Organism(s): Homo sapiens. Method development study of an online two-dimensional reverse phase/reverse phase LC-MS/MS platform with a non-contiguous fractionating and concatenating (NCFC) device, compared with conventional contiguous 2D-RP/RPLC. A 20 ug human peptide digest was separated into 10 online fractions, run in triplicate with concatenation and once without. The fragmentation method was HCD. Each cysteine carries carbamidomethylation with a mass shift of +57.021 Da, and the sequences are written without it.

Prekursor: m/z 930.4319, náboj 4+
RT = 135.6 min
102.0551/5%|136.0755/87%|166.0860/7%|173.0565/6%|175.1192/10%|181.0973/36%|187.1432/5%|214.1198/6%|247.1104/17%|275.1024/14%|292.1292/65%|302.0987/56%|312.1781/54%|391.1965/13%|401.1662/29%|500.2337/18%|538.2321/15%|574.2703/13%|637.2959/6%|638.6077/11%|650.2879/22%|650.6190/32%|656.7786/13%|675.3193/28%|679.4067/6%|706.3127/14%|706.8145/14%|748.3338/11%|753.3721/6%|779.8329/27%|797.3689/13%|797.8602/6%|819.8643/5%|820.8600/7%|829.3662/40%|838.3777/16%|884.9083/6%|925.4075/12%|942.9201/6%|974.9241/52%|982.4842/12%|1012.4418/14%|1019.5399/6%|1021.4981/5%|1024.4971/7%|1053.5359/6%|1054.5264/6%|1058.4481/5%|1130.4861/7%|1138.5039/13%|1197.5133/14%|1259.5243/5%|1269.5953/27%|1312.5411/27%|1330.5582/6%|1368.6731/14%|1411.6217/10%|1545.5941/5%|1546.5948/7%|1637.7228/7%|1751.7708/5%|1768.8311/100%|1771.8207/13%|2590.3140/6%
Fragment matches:
  175.1192 y1
  312.1781 y2
  574.2703 y4
  675.3193 y5
  838.3777 y6
  925.4075 y7
  1012.4418 y8
  1197.5133 y10
  1312.5411 y11
  656.7786 y11++
  1411.6217 y12
  706.3127 y12++
  1054.5264 y27+++
  1751.7708 y15-H2O
  1130.4861 b10-NH3
  391.1965 internal YQV
  102.0551 E immonium
  136.0755 Y immonium
  706.8145 y12++ M+1
Proposed peptide: QDGQEFELSISVLPDKYQVMVN[+0.9840]GQSSYTFDHR, fairly confident, 90%
Modifications: deamidation on N22
Mass error: -7.3 ppm
Intensity explained: 32%
Precursor neutral mass: 3717.698 Da
Stretches of unproven order: Q1-E5, F6-M20, G23-Q24, F29-D30